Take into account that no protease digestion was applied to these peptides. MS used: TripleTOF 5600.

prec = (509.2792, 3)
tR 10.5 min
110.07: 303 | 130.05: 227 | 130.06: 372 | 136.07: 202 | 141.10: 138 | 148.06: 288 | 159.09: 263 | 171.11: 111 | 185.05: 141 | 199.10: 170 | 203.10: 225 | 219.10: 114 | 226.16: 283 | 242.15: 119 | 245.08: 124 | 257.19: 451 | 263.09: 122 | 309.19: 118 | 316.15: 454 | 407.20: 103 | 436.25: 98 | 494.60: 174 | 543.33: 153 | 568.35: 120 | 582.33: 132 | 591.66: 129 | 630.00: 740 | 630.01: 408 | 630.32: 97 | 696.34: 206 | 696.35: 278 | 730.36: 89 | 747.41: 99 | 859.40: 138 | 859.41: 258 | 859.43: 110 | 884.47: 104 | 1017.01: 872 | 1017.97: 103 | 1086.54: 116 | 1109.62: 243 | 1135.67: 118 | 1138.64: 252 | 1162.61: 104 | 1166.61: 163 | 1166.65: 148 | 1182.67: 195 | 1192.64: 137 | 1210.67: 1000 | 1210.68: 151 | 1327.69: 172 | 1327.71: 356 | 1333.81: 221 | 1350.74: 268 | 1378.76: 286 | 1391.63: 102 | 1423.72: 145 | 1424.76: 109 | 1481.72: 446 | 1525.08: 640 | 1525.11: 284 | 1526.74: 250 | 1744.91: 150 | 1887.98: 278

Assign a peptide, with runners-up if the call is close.
1. TPKIQVYSRHPAE (confidence 0.99)

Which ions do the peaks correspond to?
m/z 1210.67: b10
m/z 316.15: y3
m/z 1327.71: y11
m/z 110.07: imm(H)
m/z 1378.76: b12
m/z 696.34: y6
m/z 136.07: imm(Y)
m/z 1182.67: a10
m/z 199.10: b2
m/z 859.40: y7
m/z 1192.64: b10-H2O
m/z 568.35: b5
m/z 309.19: b3-H2O
m/z 1086.54: y9
m/z 219.10: y2
m/z 171.11: a2
m/z 1424.76: y12
m/z 407.20: int YSR

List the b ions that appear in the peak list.
b2, b5, b10 and b12.

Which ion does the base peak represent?
That peak, m/z 1210.67, is b10: the first 10 residues (TPKIQVYSRH), charge 1+.